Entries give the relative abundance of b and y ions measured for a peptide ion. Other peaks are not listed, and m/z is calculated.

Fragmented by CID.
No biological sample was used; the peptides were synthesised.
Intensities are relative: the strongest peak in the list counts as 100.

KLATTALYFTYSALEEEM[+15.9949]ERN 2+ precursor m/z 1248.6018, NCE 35
414.271, 5 (b4)
418.204, 2 (y3)
515.319, 7 (b5)
565.240, 9 (y4)
586.356, 19 (b6)
612.264, 4 (y10^2)
637.345, 2 (b11^2)
694.282, 21 (y5)
699.440, 54 (b7)
716.380, 4 (b13^2)
817.854, 5 (y13^2)
823.325, 40 (y6)
837.443, 4 (b15^2)
862.503, 84 (b8)
899.385, 2 (y14^2)
901.964, 4 (b16^2)
952.368, 58 (y7)
966.485, 2 (b17^2)
991.446, 12 (y16^2)
1009.572, 82 (b9)
1040.003, 7 (b18^2)
1041.970, 2 (y17^2)
1065.452, 60 (y8)
1092.494, 21 (y18^2)
1104.525, 5 (b19^2)
1110.619, 63 (b10)
1128.012, 7 (y19^2)
1136.489, 65 (y9)
1182.575, 96 (b20^2)
1184.554, 23 (y20^2)
1223.521, 100 (y10)

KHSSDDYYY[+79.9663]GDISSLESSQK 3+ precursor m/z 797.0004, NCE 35
266.161, 1 (b2)
275.171, 2 (y2)
278.130, 1 (b5^2)
353.193, 4 (b3)
362.203, 5 (y3)
389.701, 2 (y7^2)
417.175, 3 (b7^2)
433.217, 3 (y8^2)
440.225, 2 (b4)
449.235, 15 (y4)
489.759, 7 (y9^2)
498.707, 2 (b8^2)
547.272, 1 (y10^2)
555.252, 2 (b5)
575.783, 7 (y11^2)
578.278, 35 (y5)
620.221, 20 (b9^2)
648.732, 15 (b10^2)
670.279, 5 (b6)
691.362, 28 (y6)
697.298, 10 (y12^2)
706.246, 64 (b11^2)
762.788, 100 (b12^2)
778.394, 95 (y7)
778.829, 80 (y13^2)
806.304, 4 (b13^2)
833.342, 13 (b7)
849.820, 21 (b14^2)
860.361, 5 (y14^2)
865.426, 80 (y8)
906.362, 31 (b15^2)
917.875, 6 (y15^2)
970.883, 51 (b16^2)
975.388, 3 (y16^2)
978.510, 14 (y9)
996.406, 14 (b8)
1014.399, 17 (b17^2)
1018.904, 2 (y17^2)
1057.915, 8 (b18^2)
1062.420, 9 (y18^2)
1093.537, 9 (y10)
1121.944, 31 (b19^2)
1130.950, 4 (y19^2)
1150.559, 11 (y11)
1239.435, 4 (b9)
1296.457, 2 (b10)
1411.484, 11 (b11)
1556.652, 2 (y13)

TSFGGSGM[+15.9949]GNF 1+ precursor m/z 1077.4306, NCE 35
484.186, 6 (y4)
537.230, 2 (b6)
541.208, 21 (y5)
594.252, 1 (b7)
628.240, 14 (y6)
685.261, 19 (y7)
741.287, 11 (b8)
742.282, 64 (y8)
798.309, 3 (b9)
889.351, 100 (y9)
912.352, 52 (b10)
976.383, 5 (y10)

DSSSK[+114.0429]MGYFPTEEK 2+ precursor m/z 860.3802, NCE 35
276.155, 3 (y2)
405.198, 2 (y3)
457.219, 3 (y7^2)
506.246, 4 (y4)
603.298, 82 (y5)
619.268, 7 (b5)
672.319, 11 (y10^2)
715.835, 16 (y11^2)
750.309, 91 (b6)
759.351, 19 (y12^2)
787.327, 1 (b13^2)
802.867, 41 (y13^2)
807.330, 6 (b7)
913.430, 13 (y7)
970.393, 100 (b8)
1101.492, 52 (y9)
1117.462, 46 (b9)
1214.515, 2 (b10)
1315.562, 3 (b11)
1343.630, 5 (y10)
1430.662, 2 (y11)
1444.605, 8 (b12)
1573.647, 6 (b13)

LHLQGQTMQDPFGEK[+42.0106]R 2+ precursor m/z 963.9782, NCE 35
345.224, 4 (y2)
364.234, 6 (b3)
474.267, 1 (y3)
492.293, 7 (b4)
531.289, 6 (y4)
549.314, 2 (b5)
625.795, 1 (y10^2)
677.373, 9 (b6)
678.357, 4 (y5)
718.335, 1 (y12^2)
775.410, 100 (y6)
778.421, 5 (b7)
782.365, 3 (y13^2)
838.907, 10 (y14^2)
890.437, 14 (y7)
907.436, 12 (y15^2)
909.461, 9 (b8)
1018.495, 10 (y8)
1037.520, 12 (b9)
1149.536, 11 (y9)
1152.547, 71 (b10)
1249.599, 1 (b11)
1250.583, 16 (y10)
1378.642, 3 (y11)
1396.668, 6 (b12)
1435.663, 17 (y12)
1563.722, 9 (y13)
1582.732, 6 (b14)
1676.806, 12 (y14)
1752.837, 4 (b15)

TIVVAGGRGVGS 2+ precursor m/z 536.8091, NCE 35
163.071, 6 (y2)
215.139, 24 (b2)
262.140, 3 (y3)
295.156, 8 (y7^2)
314.207, 32 (b3)
319.161, 8 (y4)
330.675, 1 (y8^2)
377.732, 3 (b8^2)
380.209, 4 (y9^2)
406.243, 11 (b9^2)
413.276, 25 (b4)
429.743, 29 (y10^2)
455.777, 40 (b10^2)
475.262, 13 (y5)
484.313, 100 (b5)
486.285, 7 (y11^2)
532.284, 3 (y6)
541.334, 2 (b6)
589.305, 89 (y7)
598.356, 3 (b7)
660.342, 57 (y8)
754.457, 19 (b8)
759.411, 44 (y9)
811.478, 15 (b9)
858.479, 51 (y10)
910.547, 58 (b10)
967.568, 1 (b11)